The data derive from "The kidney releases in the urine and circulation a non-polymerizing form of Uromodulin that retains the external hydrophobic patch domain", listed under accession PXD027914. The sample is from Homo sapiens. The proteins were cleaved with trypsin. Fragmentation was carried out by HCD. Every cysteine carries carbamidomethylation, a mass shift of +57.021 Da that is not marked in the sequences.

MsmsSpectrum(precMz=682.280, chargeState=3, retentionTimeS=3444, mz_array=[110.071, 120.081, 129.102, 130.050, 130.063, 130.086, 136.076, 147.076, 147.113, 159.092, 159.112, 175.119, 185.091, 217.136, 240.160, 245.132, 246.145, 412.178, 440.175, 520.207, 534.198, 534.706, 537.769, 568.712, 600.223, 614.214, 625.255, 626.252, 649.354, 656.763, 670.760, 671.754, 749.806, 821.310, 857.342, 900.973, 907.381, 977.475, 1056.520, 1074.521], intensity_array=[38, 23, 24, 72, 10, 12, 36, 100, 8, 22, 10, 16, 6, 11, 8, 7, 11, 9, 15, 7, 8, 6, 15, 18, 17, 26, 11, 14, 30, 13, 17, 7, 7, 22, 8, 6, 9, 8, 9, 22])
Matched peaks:
* 147.076 = y1
* 130.050 = y1-NH3
* 110.071 = immonium H
* 614.214 = b10^2
* 159.092 = immonium W
* 821.310 = b13^2
* 670.760 = b11^2
* 440.175 = b4
* 626.252 = b5
* 246.145 = y2
* 907.381 = b8
* 412.178 = a4
* 534.198 = b9^2
Match: ACAHWSGHCCLWDASVQ, probability 0.99
Formula: C86H121N27O26S3; Monoisotopic mass: 2043.8138 Da; Bonds covered: 9 of 16; Organism: Homo sapiens; Order not shown by the fragments: A1-H4, S6-H8, W12-D13, A14-S15